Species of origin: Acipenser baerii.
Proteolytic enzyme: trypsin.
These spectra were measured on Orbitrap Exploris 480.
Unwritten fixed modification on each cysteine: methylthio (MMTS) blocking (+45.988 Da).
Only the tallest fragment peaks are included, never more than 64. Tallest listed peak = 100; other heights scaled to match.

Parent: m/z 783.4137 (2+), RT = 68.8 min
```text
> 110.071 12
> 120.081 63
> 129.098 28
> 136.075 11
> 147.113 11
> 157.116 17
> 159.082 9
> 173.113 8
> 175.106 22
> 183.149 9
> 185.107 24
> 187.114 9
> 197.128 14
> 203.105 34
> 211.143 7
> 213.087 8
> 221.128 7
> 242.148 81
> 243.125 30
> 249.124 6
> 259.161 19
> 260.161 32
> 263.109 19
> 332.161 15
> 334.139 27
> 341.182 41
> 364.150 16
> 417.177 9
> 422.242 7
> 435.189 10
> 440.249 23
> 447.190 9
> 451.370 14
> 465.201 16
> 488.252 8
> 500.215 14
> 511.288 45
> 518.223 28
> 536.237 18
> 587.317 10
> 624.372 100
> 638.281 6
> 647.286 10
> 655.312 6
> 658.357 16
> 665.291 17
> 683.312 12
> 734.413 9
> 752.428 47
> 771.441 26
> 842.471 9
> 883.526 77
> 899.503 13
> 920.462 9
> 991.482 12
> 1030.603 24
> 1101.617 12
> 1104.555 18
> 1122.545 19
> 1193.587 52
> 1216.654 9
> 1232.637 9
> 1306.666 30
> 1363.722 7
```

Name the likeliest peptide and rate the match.
TTFDAFPDKVAIQL
Confidence: 99%

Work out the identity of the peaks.
624.372  int. PDKVAI
242.148  y2-H2O
883.526  y8
120.081  immonium F
1193.587  b11
511.288  int. PDKVA
341.182  int. PDK
203.105  b2
260.161  y2
1306.666  b12
518.223  b5-H2O
334.139  int. FDA
1030.603  y9
440.249  int. PDKV
175.106  a2
1122.545  b10
1104.555  b10-H2O
536.237  b5
665.291  b6-H2O
364.150  int. TFD
465.201  b4
332.161  b3-H2O
683.312  b6
1101.617  y10
435.189  int. TFDA
1216.654  y11
447.190  b4-H2O
488.252  int. FPDK
1363.722  y12
655.312  a6

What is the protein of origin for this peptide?
Alpha-1,4 glucan phosphorylase (PYGM, A0AAD8CRJ0, Acipenser oxyrinchus), residues 325 to 338.

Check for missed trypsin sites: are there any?
Missed cleavage count: 1; located after K9.

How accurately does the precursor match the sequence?
The computed m/z is 783.4141; the error is therefore -0.6 ppm.